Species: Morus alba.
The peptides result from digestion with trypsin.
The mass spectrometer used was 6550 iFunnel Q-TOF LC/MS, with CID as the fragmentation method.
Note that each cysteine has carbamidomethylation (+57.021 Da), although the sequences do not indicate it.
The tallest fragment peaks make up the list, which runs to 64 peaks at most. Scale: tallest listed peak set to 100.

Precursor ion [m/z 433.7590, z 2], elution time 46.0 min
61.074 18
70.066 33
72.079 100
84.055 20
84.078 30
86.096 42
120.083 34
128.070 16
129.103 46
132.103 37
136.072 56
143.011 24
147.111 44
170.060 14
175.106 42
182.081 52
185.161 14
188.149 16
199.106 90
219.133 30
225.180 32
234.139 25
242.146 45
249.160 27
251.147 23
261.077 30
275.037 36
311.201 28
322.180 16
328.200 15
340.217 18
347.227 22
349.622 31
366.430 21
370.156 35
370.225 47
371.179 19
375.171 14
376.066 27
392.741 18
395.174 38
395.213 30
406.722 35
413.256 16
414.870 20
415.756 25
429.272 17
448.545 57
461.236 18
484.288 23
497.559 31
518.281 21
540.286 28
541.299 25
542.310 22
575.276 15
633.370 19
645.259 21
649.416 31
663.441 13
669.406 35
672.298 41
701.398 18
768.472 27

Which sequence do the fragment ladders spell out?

For precursor m/z 433.7590 and charge 2+: neutral mass 865.503 Da.

Series: y; read from: C-terminus; start: water plus a proton (19.018):
y1 147.111: +128.093 = K
y3 347.227: +200.116 = a gap (could be L/I + S, or T + V, in either order)
y4 484.288: +137.061 = H
MH+ minus the last y ion: 382.22 = a gap, not read here

b ions, from the N-terminus, starting at a proton (1.007):
b1 128.070: +127.063 = V with the terminal +27.99
b2 199.106: +71.036 = A
b ion 633.370: +434.264 = a gap, not read here
Step from the last b ion to MH+ less water: 215.13 = a gap (could be K + S, in either order)

Given the precursor mass, the b ion at 199.106 and the y ion at 484.288 break bonds that are 184.12 apart: a gap (could be A + L/I, in either order)
Given the precursor mass, the b ion at 633.370 and the y ion at 347.227 break bonds that are 113.08 apart: L/I
Given the precursor mass, the b ion at 633.370 and the y ion at 147.111 break bonds that are 87.04 apart: S

Partial sequence: [+27.9949]-VA{184.12}HLSK. L = Leu or Ile.

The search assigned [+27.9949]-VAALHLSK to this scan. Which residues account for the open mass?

The gap of 184.12 is AL, calculated 184.121.
Whole peptide: calculated 865.502 Da, measured 865.503.

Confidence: 85%
Peak assignments: y1 at 147.111, y3 at 347.227, y4 at 484.288, y7(2+) at 370.225, b1 at 128.070, b2 at 199.106, b6 at 633.370, y1-H2O at 129.103, a3 at 242.146, V immonium at 72.079, L/I immonium at 86.096